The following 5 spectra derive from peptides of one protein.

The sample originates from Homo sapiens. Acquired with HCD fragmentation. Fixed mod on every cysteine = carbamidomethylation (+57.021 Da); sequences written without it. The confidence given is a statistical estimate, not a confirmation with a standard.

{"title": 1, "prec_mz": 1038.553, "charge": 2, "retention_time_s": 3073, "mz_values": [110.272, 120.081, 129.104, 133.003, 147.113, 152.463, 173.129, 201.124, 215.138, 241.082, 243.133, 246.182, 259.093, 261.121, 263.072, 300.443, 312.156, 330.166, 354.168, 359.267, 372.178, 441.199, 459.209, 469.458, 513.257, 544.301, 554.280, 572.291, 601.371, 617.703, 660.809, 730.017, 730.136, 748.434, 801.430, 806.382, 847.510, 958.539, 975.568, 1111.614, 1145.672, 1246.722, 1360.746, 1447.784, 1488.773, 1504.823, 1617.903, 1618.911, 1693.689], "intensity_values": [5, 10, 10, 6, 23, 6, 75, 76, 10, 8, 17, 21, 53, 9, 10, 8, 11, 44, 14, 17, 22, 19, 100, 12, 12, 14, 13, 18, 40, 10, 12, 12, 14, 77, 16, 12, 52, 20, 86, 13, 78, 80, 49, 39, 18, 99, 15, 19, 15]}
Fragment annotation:
  147.113 y1
  246.182 y2
  359.267 y3
  601.371 y5
  748.434 y6
  847.510 y7
  975.568 y8
  1145.672 y10
  1246.722 y11
  1360.746 y12
  1447.784 y13
  1504.823 y14
  1617.903 y15
  201.124 b2
  330.166 b3
  459.209 b4
  572.291 b5
  129.104 y1-18
  958.539 y8-17
  312.156 b3-18
  441.199 b4-18
  554.280 b5-18
  173.129 a2
  544.301 a5
  215.138 internal LE-28
  241.082 internal EE-18
  243.133 internal LE
  259.093 internal EE
  354.168 internal LEE-18
  372.178 internal LEE
  120.081 F immonium
  1618.911 y15 isotope
Rank 1: SLEELGSNTGIQVFNQIVK 0.99

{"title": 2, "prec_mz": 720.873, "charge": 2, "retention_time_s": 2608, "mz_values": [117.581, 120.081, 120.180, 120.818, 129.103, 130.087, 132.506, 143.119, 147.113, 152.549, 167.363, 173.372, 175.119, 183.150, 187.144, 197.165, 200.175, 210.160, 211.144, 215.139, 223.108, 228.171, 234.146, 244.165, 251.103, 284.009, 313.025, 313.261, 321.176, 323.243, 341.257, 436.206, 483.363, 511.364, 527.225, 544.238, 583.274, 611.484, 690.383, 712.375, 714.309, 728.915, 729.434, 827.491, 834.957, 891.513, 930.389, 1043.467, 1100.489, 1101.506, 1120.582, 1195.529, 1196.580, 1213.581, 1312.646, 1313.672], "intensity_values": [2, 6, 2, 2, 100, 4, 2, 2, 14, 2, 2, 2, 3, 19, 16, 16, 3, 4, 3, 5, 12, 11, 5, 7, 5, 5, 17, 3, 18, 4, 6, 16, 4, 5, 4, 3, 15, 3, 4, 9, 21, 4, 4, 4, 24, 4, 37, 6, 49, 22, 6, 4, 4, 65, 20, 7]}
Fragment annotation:
  147.113 y1
  234.146 y2
  321.176 y3
  436.206 y4
  583.274 y5
  714.309 y6
  930.389 y8
  1043.467 y9
  1100.489 y10
  1213.581 y11
  1312.646 y12
  228.171 b2
  341.257 b3
  511.364 b5
  1120.582 b10
  129.103 y1-18
  130.087 y1-17
  210.160 b2-18
  211.144 b2-17
  323.243 b3-18
  200.175 a2
  313.261 a3
  483.363 a5
  187.144 internal IT-28
  215.139 internal IT
  120.081 F immonium
Rank 1: KVLGITDMFDSSK 0.99

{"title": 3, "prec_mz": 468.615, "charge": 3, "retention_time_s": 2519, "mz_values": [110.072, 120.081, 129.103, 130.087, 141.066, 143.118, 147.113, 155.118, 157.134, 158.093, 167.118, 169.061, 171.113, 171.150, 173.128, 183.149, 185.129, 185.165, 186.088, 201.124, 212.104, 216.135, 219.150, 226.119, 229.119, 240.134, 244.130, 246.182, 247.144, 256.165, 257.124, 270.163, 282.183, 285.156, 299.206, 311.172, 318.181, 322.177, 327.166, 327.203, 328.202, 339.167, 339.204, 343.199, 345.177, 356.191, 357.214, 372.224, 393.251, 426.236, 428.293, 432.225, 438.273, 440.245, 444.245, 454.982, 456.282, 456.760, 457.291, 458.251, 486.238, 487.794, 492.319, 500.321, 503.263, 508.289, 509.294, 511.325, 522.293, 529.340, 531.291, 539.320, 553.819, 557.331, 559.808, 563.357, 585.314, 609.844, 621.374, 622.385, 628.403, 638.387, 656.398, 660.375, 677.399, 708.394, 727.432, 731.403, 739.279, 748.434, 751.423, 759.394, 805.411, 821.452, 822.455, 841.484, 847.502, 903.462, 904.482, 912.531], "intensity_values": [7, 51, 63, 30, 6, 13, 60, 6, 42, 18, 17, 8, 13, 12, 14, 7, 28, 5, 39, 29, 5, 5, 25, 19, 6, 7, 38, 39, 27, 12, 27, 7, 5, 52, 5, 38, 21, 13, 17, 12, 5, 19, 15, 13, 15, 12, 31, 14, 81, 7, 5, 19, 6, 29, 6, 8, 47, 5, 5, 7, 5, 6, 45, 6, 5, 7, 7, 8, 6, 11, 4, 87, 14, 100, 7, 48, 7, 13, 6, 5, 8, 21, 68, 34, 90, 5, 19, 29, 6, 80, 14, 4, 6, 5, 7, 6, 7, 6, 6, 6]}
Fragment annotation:
  147.113 y1
  246.182 y2
  393.251 y3
  492.319 y4
  563.357 y5
  282.183 y5^2+
  677.399 y6
  339.204 y6^2+
  748.434 y7
  847.502 y8
  244.130 b2
  357.214 b3
  456.282 b4
  557.331 b5
  656.398 b6
  727.432 b7
  841.484 b8
  456.760 b9^2+
  129.103 y1-18
  130.087 y1-17
  660.375 y6-17
  731.403 y7-17
  226.119 b2-18
  438.273 b4-18
  539.320 b5-18
  270.163 b5-18^2+
  638.387 b6-18
  216.135 a2
  529.340 a5
  628.403 a6
  143.118 internal VA-28
  158.093 internal AN-28
  171.113 internal VA
  173.128 internal VT-28
  186.088 internal AN
  201.124 internal VT
  219.150 internal VF-28
  229.119 internal DI
  247.144 internal VF
  257.124 internal ANA
  285.156 internal VAN
  318.181 internal AVF
  356.191 internal VANA
  432.225 internal NAVF
  120.081 F immonium
Rank 1: KDIVTVANAVFVK 0.99

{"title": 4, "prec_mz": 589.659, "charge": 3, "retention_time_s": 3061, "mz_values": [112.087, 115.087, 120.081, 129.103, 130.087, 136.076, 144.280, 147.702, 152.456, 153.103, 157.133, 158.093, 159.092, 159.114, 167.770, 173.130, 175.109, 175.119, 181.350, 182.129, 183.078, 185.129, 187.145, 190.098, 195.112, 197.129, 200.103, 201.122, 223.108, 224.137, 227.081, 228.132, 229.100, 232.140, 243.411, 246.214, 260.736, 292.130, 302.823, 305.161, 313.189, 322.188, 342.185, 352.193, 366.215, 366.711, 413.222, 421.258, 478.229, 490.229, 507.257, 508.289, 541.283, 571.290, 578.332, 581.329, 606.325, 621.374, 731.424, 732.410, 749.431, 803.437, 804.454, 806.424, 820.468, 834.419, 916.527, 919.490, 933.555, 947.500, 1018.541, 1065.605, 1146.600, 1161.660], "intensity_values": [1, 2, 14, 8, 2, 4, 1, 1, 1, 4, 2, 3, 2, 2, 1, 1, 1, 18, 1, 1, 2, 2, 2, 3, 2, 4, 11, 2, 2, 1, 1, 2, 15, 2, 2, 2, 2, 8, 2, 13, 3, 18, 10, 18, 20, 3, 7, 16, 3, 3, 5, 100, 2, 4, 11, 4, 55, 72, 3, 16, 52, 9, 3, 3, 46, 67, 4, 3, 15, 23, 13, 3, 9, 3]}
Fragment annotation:
  175.119 y1
  322.188 y2
  421.258 y3
  508.289 y4
  621.374 y5
  749.431 y6
  820.468 y7
  933.555 y8
  581.329 y10^2+
  507.257 b4
  606.325 b5
  352.193 b6^2+
  834.419 b7
  947.500 b8
  1018.541 b9
  1146.600 b10
  158.093 y1-17
  305.161 y2-17
  731.424 y6-18
  732.410 y6-17
  366.215 y6-18^2+
  803.437 y7-17
  916.527 y8-17
  490.229 b4-17
  578.332 a5
  806.424 a7
  157.133 internal LA-28
  173.130 internal LS-28
  185.129 internal LA
  197.129 internal VP
  200.103 internal AQ
  201.122 internal LS
  229.100 internal PM
  292.130 internal YQ
  313.189 internal LAQ
  342.185 internal PML
  413.222 internal PMLA
  478.229 internal SYQV
  541.283 internal PMLAQ
  112.087 R-17 immonium
  120.081 F immonium
  136.076 Y immonium
Rank 1: KSYQVPMLAQLSVFR 0.99

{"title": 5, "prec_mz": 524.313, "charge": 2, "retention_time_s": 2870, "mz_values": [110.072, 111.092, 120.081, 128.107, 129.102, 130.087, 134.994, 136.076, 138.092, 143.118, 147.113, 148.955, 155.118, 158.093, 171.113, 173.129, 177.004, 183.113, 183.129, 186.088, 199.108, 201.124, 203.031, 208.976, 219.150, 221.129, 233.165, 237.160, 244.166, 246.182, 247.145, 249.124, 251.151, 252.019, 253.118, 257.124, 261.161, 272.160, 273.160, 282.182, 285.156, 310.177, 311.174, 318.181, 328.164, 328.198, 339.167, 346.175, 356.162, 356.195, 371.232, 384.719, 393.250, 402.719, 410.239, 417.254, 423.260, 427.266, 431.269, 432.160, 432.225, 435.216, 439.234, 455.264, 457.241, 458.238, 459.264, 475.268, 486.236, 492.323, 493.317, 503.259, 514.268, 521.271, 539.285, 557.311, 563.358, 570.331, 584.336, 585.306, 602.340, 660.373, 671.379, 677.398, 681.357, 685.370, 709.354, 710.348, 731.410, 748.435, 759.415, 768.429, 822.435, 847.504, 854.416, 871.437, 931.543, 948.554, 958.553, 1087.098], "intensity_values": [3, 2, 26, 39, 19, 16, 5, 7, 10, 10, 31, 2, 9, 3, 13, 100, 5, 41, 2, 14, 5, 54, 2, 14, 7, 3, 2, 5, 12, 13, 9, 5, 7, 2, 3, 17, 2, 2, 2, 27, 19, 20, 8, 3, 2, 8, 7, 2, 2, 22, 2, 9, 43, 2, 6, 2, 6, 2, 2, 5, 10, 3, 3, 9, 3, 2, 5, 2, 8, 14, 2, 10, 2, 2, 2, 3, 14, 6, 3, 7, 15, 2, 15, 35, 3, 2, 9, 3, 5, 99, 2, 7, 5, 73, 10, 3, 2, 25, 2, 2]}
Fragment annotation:
  147.113 y1
  246.182 y2
  393.250 y3
  492.323 y4
  563.358 y5
  282.182 y5^2+
  677.398 y6
  748.435 y7
  847.504 y8
  948.554 y9
  201.124 b2
  371.232 b4
  129.102 y1-18
  130.087 y1-17
  660.373 y6-17
  731.410 y7-17
  183.113 b2-18
  539.285 b6-17
  173.129 a2
  143.118 internal VA-28
  158.093 internal AN-28
  171.113 internal VA
  186.088 internal AN
  219.150 internal VF-28
  247.145 internal VF
  257.124 internal ANA
  272.160 internal TVA
  285.156 internal VAN
  318.181 internal AVF
  356.195 internal VANA
  432.225 internal NAVF
  120.081 F immonium
Rank 1: VTVANAVFVK 0.99

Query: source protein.
Glia-derived nexin (SERPINE2, P07093).

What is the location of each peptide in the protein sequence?
SLEELGSNTGIQVFNQIVK (26-44), KDIVTVANAVFVK (105-117), VTVANAVFVK (108-117), KSYQVPMLAQLSVFR (213-227), KVLGITDMFDSSK (309-321).

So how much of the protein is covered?
60 of 398 residues covered (15%).